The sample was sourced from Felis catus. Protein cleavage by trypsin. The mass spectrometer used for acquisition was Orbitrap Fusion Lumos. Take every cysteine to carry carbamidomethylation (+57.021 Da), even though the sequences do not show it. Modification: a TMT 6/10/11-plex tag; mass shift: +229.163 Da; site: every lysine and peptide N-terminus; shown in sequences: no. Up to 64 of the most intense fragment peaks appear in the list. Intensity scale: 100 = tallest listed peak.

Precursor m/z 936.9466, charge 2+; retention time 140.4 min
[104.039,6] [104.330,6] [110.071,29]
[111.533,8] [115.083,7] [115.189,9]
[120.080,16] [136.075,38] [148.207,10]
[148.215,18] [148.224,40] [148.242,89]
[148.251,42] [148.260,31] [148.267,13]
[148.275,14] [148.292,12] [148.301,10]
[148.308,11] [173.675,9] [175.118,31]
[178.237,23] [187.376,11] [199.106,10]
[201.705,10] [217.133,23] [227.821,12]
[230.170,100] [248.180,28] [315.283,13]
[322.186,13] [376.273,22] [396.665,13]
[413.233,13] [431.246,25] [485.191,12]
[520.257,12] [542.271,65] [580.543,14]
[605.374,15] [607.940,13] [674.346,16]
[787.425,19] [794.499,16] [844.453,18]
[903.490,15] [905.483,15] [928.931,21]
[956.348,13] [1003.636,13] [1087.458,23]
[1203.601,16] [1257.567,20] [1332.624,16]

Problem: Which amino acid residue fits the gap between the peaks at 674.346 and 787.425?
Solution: gap=113.079; residue=leucine or isoleucine (L/I); residue mass=113.084

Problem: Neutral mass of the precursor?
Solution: Subtract 1.00728 from the m/z and multiply the result by 2: 1871.879 Da.

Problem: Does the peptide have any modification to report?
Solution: No, there is none to report.

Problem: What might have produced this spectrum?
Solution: NSWGIGWGEDGYFR
Match confidence: very high, 99%

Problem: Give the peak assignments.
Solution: 120.080 Imm-F | 136.075 Imm-Y | 175.118 y1 | 230.170 cleaved tag | 322.186 y2 | 413.233 b2-H2O | 431.246 b2 | 542.271 y4 | 674.346 b4 | 787.425 b5 | 844.453 b6

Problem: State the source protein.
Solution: Dipeptidyl peptidase 1 (CTSC, A0ABI7Y3X7), residues 427 to 440.

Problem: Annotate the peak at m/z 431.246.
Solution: The peak at m/z 431.246 comes from b2, that is, the first 2 residues (NS), charge 1+.

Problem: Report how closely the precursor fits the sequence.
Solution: The computed m/z is 936.9470; the error is therefore -0.4 ppm.